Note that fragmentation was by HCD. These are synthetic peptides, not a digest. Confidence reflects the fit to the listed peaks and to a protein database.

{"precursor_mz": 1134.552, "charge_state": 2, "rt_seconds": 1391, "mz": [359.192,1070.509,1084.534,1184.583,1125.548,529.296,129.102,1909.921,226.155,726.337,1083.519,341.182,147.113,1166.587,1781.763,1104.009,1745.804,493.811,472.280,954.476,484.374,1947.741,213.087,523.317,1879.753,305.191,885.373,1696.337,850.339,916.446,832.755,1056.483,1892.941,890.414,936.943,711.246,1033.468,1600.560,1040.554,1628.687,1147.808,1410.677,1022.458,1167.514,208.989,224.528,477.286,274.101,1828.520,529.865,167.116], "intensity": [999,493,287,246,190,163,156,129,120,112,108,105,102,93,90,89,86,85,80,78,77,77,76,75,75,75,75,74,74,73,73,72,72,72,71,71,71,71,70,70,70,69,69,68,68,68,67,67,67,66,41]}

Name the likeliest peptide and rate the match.
KPPTVSESQETPAGNSEGLPDK - 99%

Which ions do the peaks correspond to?
- 147.113: y1
- 359.192: y3
- 472.280: y4
- 529.296: y5
- 916.446: y9
- 1084.534: y11
- 1745.804: y17
- 1070.509: y21^2+
- 226.155: b2
- 523.317: b5
- 954.476: b9
- 1083.519: b10
- 1184.583: b11
- 1909.921: b19
- 129.102: y1-18
- 341.182: y3-18
- 305.191: b3-18
- 1166.587: b11-18
- 890.414: b18-17^2+
- 1125.548: precursor-18^2+
- 213.087: PD internal

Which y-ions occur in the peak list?
y1, y3, y4, y5, y9, y11, y17 and y21.

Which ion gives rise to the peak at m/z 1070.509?
Ion y21^2+ is the peak at m/z 1070.509: the last 21 residues (PPTVSESQETPAGNSEGLPDK), charge 2+.

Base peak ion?
The m/z 359.192 peak is y3, meaning the last 3 residues (PDK), charge 1+.

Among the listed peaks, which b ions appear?
b2, b5, b9, b10, b11 and b19.